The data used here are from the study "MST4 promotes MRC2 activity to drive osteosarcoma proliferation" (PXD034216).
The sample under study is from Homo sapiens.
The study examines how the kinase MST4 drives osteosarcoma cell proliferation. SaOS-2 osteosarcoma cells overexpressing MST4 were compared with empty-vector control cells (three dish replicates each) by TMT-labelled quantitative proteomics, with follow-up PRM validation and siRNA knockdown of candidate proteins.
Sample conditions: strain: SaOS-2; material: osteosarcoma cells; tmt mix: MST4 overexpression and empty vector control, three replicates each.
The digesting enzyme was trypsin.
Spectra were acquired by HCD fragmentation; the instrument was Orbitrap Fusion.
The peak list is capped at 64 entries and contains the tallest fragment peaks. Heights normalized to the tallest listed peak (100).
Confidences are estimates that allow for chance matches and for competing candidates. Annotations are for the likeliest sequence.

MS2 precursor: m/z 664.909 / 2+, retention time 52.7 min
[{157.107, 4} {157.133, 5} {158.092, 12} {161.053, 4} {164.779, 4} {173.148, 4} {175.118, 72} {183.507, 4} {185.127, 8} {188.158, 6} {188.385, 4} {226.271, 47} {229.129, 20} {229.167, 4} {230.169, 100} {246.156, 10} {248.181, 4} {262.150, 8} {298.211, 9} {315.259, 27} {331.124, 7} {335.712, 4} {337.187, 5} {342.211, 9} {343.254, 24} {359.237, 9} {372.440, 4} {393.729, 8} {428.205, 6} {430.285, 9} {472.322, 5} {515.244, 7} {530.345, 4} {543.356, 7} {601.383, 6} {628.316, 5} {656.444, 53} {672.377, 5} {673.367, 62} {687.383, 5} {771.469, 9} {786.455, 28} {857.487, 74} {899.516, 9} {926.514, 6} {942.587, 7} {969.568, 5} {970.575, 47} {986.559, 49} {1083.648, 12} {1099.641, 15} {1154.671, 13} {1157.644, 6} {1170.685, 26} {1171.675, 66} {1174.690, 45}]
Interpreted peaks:
y1-H2O 157.11
int. LA-CO 157.13
y1-NH3 158.09
y1 175.12
int. LA 185.13
y2-NH3 229.13
intact tag 230.17
y2 246.16
int. LAL 298.21
a1 315.26
int. SQD 331.12
y3-NH3 342.21
b1 343.25
y3 359.24
b2 430.29
y4 472.32
a3 530.35
y5 543.36
y6 656.44
b4 673.37
y7 771.47
b5 786.46
b6 857.49
y8 899.52
b7 970.58
y9 986.56
b8 1083.65
What it could be:
* [+229.1629]-ISQDLALIAR - very high
Modifications: a TMT 6/10/11-plex tag on the N-terminus; Monoisotopic mass: 1327.8026 Da; Intensity explained: 67%; Bond coverage: 9 of 9; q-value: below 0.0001